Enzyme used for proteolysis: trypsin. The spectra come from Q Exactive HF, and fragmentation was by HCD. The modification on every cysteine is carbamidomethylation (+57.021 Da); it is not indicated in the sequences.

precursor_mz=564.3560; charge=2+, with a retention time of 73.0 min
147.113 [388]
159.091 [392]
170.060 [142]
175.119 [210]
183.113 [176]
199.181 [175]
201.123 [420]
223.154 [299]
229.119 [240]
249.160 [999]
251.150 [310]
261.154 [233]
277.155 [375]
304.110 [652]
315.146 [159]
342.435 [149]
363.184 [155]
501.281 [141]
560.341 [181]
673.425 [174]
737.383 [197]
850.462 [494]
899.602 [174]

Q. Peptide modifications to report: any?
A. None to report.

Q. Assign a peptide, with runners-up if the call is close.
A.
* EVLLILSVNK (99%)

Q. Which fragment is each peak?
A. 201.123 [a2] | 147.113 [y1] | 229.119 [b2] | 261.154 [y2] | 560.341 [y5] | 899.602 [y8] | 673.425 [y6]

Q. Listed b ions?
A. b2.